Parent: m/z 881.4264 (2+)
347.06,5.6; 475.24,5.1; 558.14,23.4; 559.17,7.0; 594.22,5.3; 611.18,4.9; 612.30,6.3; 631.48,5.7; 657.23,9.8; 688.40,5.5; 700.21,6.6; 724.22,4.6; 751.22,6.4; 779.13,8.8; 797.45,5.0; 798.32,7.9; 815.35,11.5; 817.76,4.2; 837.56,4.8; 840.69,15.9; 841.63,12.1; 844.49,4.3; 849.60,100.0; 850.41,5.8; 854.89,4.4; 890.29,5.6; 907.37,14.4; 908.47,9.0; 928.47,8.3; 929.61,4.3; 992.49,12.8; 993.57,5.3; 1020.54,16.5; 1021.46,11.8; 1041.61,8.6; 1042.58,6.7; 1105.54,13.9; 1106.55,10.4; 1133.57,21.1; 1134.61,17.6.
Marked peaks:
- y3+, 347.06
- y6+, 779.13
- y7+, 907.37
- y8+, 1020.54
- y9+, 1133.57
- y7-NH3+, 890.29
- b7-H2O+, 611.18
- b7-NH3+, 612.30
- b8-H2O+, 724.22
- b9-H2O+, 837.56
- y7+ isotope, 908.47
- y8+ isotope, 1021.46
- y9+ isotope, 1134.61
First choice: EAASNGVLIQM[Oxidation]EK[Formyl]GDR
Assignment confidence: 40%
Also possible: [Formyl]-EAASNGVLIQM[Oxidation]EKGDR - 30%

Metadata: The study's record names Mus musculus and Rattus norvegicus. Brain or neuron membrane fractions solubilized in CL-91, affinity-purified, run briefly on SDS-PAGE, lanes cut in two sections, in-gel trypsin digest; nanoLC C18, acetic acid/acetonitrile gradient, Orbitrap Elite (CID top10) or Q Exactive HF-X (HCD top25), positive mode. Experimental condition: material: brain membrane fraction; treatment: affinity purification with anti-NRX1-3; method: Orbitrap Elite, CID top10. Digested with trypsin. Peptide fragmentation: CID. Low-resolution MS/MS; allow 0.5 m/z on fragment masses.